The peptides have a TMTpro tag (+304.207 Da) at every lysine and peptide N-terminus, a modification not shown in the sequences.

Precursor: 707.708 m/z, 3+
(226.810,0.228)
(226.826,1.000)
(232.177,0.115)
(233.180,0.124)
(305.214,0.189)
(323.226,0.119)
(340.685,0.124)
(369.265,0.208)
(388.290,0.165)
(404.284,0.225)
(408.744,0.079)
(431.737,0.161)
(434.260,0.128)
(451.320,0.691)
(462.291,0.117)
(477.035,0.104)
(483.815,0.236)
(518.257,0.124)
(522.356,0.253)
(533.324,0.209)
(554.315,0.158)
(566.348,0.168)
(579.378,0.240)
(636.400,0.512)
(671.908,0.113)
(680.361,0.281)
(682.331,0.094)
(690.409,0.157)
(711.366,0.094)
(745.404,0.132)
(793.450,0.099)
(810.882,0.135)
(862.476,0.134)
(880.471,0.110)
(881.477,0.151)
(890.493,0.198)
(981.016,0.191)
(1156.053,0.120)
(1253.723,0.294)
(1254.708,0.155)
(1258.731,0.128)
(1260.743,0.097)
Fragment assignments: 451.320 (y1); 636.400 (y4); 680.361 (b3); 522.356 (y2); 579.378 (y3); 404.284 (b1); 533.324 (b2); 305.214 (intact tag); 690.409 (y5-17); 880.471 (b5); 793.450 (b4)
Proposed sequence: VEM[Oxidation]ISFSEGNAGGAK
Confidence in the match: 0.70
Runners-up: VEM[Oxidation]LSFSEGNAGGAK, probability 0.25
The I/L forms fit the peaks equally well.

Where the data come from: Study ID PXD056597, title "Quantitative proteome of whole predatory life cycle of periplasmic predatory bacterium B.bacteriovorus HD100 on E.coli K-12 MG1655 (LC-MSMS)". Origin (species): Bdellovibrio bacteriovorus HD100. Proteins were proteolysed with trypsin. The instrument was Orbitrap Fusion Lumos.